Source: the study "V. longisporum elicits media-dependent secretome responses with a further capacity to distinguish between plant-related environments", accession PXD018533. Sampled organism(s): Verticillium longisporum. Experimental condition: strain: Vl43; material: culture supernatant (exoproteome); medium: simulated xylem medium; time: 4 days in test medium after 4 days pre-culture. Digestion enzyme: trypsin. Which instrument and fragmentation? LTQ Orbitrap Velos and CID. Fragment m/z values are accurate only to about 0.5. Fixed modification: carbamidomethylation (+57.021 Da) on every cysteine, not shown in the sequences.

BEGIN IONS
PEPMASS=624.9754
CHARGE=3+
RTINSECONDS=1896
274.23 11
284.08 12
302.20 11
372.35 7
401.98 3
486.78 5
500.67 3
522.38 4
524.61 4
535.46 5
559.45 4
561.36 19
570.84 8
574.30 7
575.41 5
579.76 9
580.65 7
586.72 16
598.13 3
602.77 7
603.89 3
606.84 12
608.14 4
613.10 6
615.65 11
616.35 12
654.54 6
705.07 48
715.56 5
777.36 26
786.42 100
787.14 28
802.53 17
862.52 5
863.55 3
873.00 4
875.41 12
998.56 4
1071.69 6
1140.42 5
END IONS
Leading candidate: DWYTTHAPVSVEDKPK, probability 99%
Modifications: none | Elemental formula: C85H125N21O27 | Precursor mass error: -0.5 ppm | Explained intensity: 62% | Observed mass: 1871.904 Da
Peak identities: 372.35 y3; 616.35 y5; 715.56 y6; 802.53 y7; 401.98 y7^2; 998.56 y9; 535.46 y10^2; 654.54 y12^2; 705.07 y13^2; 586.72 y15^3; 302.20 b2; 875.41 b7; 486.78 b8^2; 1071.69 b9; 579.76 b10^2; 284.08 b2-H2O; 274.23 a2; 786.42 y14^2 or b6-H2O